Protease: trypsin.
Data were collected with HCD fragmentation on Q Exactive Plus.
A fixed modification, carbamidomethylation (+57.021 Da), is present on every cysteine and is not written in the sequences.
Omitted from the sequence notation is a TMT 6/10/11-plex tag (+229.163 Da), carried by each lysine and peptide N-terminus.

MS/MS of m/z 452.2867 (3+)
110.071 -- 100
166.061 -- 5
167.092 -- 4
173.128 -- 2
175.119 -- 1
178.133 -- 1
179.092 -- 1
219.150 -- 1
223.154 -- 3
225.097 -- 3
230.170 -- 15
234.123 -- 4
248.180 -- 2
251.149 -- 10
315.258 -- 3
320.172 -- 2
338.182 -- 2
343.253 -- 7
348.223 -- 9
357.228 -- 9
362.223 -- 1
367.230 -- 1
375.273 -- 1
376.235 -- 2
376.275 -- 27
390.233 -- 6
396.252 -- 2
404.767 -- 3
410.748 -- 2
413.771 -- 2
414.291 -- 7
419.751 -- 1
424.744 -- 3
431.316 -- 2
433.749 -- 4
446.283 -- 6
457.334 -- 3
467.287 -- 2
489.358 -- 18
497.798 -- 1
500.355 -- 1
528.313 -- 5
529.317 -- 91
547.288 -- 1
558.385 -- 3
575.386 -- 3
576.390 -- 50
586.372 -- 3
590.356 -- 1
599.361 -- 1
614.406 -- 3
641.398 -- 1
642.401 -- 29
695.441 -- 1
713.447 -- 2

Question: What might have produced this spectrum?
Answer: {"IADLHSIK": 0.99}

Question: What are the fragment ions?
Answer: 110.071 (imm H), 529.317 (b3), 576.390 (y3), 642.401 (b4), 376.275 (y1), 489.358 (y2), 230.170 (cleaved tag), 251.149 (internal LH), 348.223 (y4-H2O^2), 357.228 (y4^2), 414.291 (b2), 343.253 (b1), 390.233 (b5^2), 446.283 (precursor-H2O^3), 433.749 (b6^2), 614.406 (a4), 424.744 (b6-H2O^2), 225.097 (internal HS), 223.154 (internal LH-CO), 315.258 (a1), 558.385 (y3-H2O), 404.767 (y5-H2O^2), 338.182 (internal LHS), 713.447 (y4), 413.771 (y5^2), 320.172 (internal LHS-H2O), 497.798 (y7-H2O^2), 695.441 (y4-H2O)

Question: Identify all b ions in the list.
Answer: b1, b2, b3, b4, b5 and b6.

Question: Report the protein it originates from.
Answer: Alpha-actinin-4 (ACTN4, Q90734), residues 590 to 597.

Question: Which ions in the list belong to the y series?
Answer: y1, y2, y3, y4 and y5.

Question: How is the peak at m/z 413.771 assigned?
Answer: The ion observed at m/z 413.771 is y5^2. It represents the last 5 residues (LHSIK), charge 2+.